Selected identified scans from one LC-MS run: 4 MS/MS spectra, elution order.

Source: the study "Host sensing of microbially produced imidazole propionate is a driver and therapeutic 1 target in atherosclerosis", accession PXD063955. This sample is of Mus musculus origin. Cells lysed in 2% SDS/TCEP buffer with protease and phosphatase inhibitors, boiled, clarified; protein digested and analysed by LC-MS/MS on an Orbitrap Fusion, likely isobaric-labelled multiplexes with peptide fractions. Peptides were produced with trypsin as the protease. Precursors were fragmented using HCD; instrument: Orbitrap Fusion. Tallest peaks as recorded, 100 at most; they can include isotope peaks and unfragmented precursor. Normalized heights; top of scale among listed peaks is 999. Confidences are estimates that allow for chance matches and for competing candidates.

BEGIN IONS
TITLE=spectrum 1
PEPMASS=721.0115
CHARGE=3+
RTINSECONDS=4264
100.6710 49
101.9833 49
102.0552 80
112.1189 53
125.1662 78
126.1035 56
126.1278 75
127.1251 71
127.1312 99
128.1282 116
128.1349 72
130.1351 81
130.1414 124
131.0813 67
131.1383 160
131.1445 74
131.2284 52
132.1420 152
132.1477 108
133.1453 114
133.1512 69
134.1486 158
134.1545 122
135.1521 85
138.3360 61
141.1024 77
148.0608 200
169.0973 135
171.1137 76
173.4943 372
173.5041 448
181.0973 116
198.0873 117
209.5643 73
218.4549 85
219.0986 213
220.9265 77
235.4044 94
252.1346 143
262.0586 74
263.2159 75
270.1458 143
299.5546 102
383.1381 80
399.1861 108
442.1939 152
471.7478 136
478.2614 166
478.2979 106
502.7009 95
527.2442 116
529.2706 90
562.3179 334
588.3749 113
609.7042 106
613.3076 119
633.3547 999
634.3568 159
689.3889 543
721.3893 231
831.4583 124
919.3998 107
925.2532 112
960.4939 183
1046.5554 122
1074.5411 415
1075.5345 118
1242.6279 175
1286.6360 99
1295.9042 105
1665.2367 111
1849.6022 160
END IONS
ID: (+304.21)-AGEAPTENPAPATEQSSAE
Confidence: 0.90
Modified residues: a TMTpro tag on the N-terminus; Precursor mass error: -0.8 ppm
Fragment annotation: b4+ (633.3547), b8+ (1074.5411), b3+ (562.3179), y2+ (219.0986), y1+ (148.0608), b7+ (960.4939), b10+ (1242.6279), tag reporter (131.1383), b4+ isotope (634.3568), tag reporter (134.1486), tag reporter (132.1420), int. PTEN (442.1939), int. APT-H2O (252.1346), int. APT (270.1458), b6+ (831.4583), tag reporter (130.1414), tag reporter (134.1545), int. PATEQ (527.2442), tag reporter (128.1282), tag reporter (133.1453), int. EAPT (399.1861), tag reporter (132.1477), y9+ (919.3998), tag reporter (127.1312), tag reporter (135.1521), tag reporter (130.1351), immonium E (102.0552), tag reporter (126.1278), tag reporter (131.1445), tag reporter (128.1349), tag reporter (127.1251), tag reporter (133.1512)

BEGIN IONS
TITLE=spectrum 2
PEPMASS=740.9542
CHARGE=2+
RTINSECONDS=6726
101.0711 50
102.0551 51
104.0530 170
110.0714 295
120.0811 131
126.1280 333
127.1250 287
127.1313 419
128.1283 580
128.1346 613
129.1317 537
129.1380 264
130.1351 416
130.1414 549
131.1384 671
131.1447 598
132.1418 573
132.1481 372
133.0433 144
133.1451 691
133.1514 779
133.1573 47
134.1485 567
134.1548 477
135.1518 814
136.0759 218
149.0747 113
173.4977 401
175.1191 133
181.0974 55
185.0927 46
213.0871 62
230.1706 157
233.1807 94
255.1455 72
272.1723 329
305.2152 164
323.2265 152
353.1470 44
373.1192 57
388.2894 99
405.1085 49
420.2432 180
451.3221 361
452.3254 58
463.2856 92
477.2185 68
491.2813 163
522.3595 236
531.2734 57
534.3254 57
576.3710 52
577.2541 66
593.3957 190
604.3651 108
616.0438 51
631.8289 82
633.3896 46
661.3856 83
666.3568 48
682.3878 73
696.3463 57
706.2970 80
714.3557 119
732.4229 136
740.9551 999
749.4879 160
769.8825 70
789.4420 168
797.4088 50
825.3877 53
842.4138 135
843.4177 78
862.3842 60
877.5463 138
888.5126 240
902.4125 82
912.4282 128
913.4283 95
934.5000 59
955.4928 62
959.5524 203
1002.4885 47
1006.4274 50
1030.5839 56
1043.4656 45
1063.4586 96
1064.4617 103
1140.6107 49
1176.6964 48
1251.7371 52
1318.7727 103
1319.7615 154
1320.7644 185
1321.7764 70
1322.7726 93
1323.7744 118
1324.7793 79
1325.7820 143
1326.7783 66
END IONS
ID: (+304.21)-DALGAGVAAK(+304.21)
Confidence: 0.99
Modified residues: a TMTpro tag on the N-terminus and a TMTpro tag on K10; Precursor mass error: +2.2 ppm
Fragment annotation: precursor++ (740.9551), tag reporter (135.1518), tag reporter (133.1514), tag reporter (133.1451), tag reporter (131.1384), tag reporter (128.1346), tag reporter (131.1447), tag reporter (128.1283), tag reporter (132.1418), tag reporter (134.1485), tag reporter (130.1414), tag reporter (129.1317), tag reporter (134.1548), tag reporter (127.1313), tag reporter (130.1351), tag reporter (132.1481), y1+ (451.3221), tag reporter (126.1280), tag reporter (127.1250), tag reporter (129.1380), b7+ (888.5126), y2+ (522.3595), b8+ (959.5524), y3+ (593.3957), b1+ (420.2432), b6+ (789.4420), tag ion (305.2152), b2+ (491.2813), y5+ (749.4879), y7+ (877.5463), b5+ (732.4229), b3+ (604.3651), a2+ (463.2856), b4+ (661.3856), y1+ isotope (452.3254), b9+ (1030.5839), a3+ (576.3710), tag reporter (133.1573), a4+ (633.3896)

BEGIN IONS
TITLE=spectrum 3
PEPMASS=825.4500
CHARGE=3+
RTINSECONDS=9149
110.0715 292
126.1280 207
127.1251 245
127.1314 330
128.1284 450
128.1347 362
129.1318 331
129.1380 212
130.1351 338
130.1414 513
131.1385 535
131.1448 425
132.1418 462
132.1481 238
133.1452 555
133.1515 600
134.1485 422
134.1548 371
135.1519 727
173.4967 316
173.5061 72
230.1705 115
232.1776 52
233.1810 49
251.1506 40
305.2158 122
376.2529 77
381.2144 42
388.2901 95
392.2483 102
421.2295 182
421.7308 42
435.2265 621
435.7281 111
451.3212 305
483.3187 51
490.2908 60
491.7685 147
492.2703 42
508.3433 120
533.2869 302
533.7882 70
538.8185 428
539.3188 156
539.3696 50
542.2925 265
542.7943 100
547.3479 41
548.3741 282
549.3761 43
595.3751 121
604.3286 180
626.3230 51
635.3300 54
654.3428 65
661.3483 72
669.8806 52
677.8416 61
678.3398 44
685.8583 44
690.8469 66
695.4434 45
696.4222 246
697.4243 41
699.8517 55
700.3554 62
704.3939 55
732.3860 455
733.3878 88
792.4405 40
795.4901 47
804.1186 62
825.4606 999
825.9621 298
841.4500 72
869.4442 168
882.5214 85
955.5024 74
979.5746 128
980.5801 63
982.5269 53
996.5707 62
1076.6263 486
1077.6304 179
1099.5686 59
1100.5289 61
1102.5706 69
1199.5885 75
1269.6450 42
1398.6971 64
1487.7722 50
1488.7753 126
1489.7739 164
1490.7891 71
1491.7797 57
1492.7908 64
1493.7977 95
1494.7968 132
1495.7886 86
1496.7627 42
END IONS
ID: (+304.21)-SPDGAHLTWEPPSVTSGK(+304.21)
Confidence: 0.90
Modified residues: a TMTpro tag on the N-terminus and a TMTpro tag on K18; Precursor mass error: +7.4 ppm
Fragment annotation: tag reporter (135.1519), b6++ (435.2265), tag reporter (133.1515), tag reporter (133.1452), tag reporter (131.1385), tag reporter (130.1414), y8+ (1076.6263), tag reporter (132.1418), b5+ (732.3860), tag reporter (128.1284), y8++ (538.8185), tag reporter (131.1448), tag reporter (134.1485), tag reporter (134.1548), tag reporter (128.1347), tag reporter (130.1351), tag reporter (129.1318), tag reporter (127.1314), y1+ (451.3212), b8-H2O++ (533.2869), immonium H (110.0715), b8++ (542.2925), y4+ (696.4222), tag reporter (127.1251), tag reporter (132.1481), tag reporter (129.1380), tag reporter (126.1280), b3+ (604.3286), y8+ isotope (1077.6304), b6+ (869.4442), y8++ isotope (539.3188), b7++ (491.7685), y11+ 2nd isotope (1494.7968), y7+ (979.5746), tag ion (305.2158), y3+ (595.3751), y2+ (508.3433), b6++ isotope (435.7281), b1+ (392.2483), b8++ isotope (542.7943), y11+ isotope (1493.7977), b5+ isotope (733.3878), y11+ 3rd isotope (1495.7886), y6+ (882.5214), a6+ (841.4500), b4+ (661.3483), b8-H2O++ isotope (533.7882), b10-H2O++ (690.8469), y11+ (1492.7908), b10+ (1398.6971), y7+ isotope (980.5801), b10++ isotope (700.3554), y7++ (490.2908), b10++ (699.8517), a5+ (704.3939), b9++ (635.3300), b7+ (982.5269), b9-H2O++ (626.3230), y5+ (795.4901), b9+ (1269.6450), int. PPSV (381.2144), b7++ isotope (492.2703), y4+ isotope (697.4243), int. HL (251.1506)
Probable co-eluting peptide: (+304.21)-TEVTGYFPK(+304.21)/2 at m/z 825.48, with y2+ (548.3741), y3+ (695.4434), b5+ (792.4405), b6+ (955.5024), b7+ (1102.5706)

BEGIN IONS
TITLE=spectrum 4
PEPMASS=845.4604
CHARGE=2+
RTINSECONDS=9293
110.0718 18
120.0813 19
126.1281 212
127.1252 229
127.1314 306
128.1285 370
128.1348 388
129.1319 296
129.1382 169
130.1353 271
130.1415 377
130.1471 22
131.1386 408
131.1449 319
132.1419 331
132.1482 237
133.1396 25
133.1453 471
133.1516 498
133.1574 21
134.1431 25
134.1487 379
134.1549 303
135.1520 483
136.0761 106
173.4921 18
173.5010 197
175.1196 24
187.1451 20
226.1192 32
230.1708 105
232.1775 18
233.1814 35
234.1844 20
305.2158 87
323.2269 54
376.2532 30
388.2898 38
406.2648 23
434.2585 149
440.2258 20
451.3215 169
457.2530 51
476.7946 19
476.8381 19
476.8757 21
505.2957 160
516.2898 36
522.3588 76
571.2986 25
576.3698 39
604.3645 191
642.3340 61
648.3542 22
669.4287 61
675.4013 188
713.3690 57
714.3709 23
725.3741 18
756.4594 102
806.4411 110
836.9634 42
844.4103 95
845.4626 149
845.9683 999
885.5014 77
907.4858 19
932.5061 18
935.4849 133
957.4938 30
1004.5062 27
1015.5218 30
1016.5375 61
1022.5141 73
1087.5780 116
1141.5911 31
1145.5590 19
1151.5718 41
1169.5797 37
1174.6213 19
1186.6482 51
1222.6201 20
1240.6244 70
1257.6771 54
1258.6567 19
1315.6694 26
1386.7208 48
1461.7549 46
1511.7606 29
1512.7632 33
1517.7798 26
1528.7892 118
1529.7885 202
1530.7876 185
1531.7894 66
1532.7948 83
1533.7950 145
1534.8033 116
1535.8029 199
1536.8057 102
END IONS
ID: (+304.21)-AGLEQELEAGVGGR
Confidence: 0.90
Modified residues: a TMTpro tag on the N-terminus; Precursor mass error: +2.6 ppm
Fragment annotation: tag reporter (133.1516), tag reporter (135.1520), tag reporter (133.1453), tag reporter (131.1386), tag reporter (128.1348), tag reporter (134.1487), tag reporter (130.1415), tag reporter (128.1285), tag reporter (132.1419), tag reporter (131.1449), tag reporter (127.1314), tag reporter (134.1549), tag reporter (129.1319), tag reporter (130.1353), tag reporter (132.1482), tag reporter (127.1252), tag reporter (126.1281), b4+ (675.4013), tag reporter (129.1382), precursor++ (845.4626), tag ion (305.2158), y12-NH3+ (1240.6244), y6+ (516.2898), b1+ (376.2532), y10+ (1015.5218), tag reporter (134.1431), tag reporter (133.1396), y1+ (175.1196), tag reporter (130.1471), tag reporter (133.1574), b8+ (1174.6213), b6+ (932.5061)
Probable co-eluting peptide: (+304.21)-EAVAMESFAK(+304.21)/2 at m/z 845.97, with y1+ (451.3215), b2+ (505.2957), y2+ (522.3588), b3+ (604.3645), y3+ (669.4287), y4+ (756.4594), b5+ (806.4411), y5+ (885.5014), b6+ (935.4849), y6+ (1016.5375), b7+ (1022.5141), y7+ (1087.5780), b8+ (1169.5797), y8+ (1186.6482)